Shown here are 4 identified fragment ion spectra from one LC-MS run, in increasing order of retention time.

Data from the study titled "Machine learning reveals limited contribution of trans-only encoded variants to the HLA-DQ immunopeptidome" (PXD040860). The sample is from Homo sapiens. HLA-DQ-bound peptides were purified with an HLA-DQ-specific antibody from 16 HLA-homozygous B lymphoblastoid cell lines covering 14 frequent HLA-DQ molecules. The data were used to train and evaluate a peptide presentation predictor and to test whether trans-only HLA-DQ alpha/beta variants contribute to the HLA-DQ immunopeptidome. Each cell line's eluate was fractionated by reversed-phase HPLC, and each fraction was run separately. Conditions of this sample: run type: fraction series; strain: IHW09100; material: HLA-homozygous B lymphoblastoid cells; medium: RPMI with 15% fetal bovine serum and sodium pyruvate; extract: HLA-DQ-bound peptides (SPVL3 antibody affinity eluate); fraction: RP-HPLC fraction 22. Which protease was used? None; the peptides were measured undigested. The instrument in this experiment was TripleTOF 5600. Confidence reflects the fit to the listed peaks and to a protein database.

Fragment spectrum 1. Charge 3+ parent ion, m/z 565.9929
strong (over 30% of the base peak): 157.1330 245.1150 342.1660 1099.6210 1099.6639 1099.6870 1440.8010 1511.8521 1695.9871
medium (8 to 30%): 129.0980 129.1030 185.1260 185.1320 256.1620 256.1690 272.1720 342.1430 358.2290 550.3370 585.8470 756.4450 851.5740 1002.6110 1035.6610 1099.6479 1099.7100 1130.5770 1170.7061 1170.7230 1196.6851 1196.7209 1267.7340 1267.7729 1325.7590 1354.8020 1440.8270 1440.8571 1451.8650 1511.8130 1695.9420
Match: ALAPSTM(+15.99)KIKIIAPPE - 90%
Mods: oxidation on M7
Mass error: -4.2 ppm
Matched peaks: a2 157.1330 | b2 185.1260 | y2 245.1150 | b3 256.1690 | y3 342.1660 | b11^2+ 585.8470 | y14^2+ 756.4450 | b11 1170.7061 | y12-H2O 1325.7590 | b13 1354.8020 | y13 1440.8010 | b14 1451.8650 | y14 1511.8521 | precursor 1695.9871

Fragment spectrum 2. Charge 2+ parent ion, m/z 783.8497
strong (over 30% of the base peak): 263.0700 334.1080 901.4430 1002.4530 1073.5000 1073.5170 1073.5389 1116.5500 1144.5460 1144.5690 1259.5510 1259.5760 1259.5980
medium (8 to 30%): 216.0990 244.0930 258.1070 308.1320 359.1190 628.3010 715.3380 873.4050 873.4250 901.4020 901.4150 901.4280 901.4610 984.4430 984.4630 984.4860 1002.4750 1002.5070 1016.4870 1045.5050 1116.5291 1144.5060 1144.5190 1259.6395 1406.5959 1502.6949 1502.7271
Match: NEDLRSWTAADM(+15.99)AA - 99%
Mods: oxidation on M12
Mass error: +4.4 ppm
Matched peaks: a2 216.0990 | b2 244.0930 | internal AAD 258.1070 | y3 308.1320 | internal ADM(+15.99) 334.1080 | b3 359.1190 | b5 628.3010 | b6 715.3380 | a7 873.4250 | b7 901.4150 | b8-H2O 984.4630 | b8 1002.4530 | a9 1045.5050 | b9 1073.5000 | a10 1116.5500 | b10 1144.5460 | y11-CH4SO 1144.5690 | b11 1259.5760 | y12-CH4SO 1259.5980 | b12 1406.5959

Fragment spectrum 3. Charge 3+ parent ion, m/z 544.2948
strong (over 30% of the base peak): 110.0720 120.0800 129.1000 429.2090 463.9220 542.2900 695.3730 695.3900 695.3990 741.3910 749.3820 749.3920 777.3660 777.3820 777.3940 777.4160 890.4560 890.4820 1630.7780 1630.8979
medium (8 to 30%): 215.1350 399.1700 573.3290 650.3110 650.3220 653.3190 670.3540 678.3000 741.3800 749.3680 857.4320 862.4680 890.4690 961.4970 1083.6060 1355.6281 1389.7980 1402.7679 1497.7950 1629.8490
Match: YGTREAVIAQISSHV - 90%
Mods: none
Mass error: +9.2 ppm
Matched peaks: H immonium 110.0720 | y4 429.2090 | y5 542.2900 | a6 650.3220 | y6-NH3 653.3190 | y6 670.3540 | b6 678.3000 | y7 741.3910 | a7 749.3920 | b7 777.3940 | a8 862.4680 | b8 890.4690 | b9 961.4970

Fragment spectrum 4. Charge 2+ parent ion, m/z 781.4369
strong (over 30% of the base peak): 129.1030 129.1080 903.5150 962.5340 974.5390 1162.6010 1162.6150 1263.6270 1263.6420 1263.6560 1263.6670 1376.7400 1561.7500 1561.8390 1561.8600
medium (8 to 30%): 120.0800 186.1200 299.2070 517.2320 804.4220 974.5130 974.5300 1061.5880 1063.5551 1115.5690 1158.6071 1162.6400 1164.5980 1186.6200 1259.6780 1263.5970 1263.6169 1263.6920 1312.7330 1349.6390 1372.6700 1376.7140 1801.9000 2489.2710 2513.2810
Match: GKLTGMAFRVPTANV - 99%
Mods: none
Mass error: +9.4 ppm
Matched peaks: F immonium 120.0800 | b2 186.1200 | b3 299.2070 | y8 903.5150 | b9 962.5340 | y9 974.5390 | b10 1061.5880 | b11 1158.6071 | y11 1162.6010 | b12 1259.6780 | y12 1263.6560 | b13-H2O 1312.7330 | y13 1376.7400 | precursor 1561.8390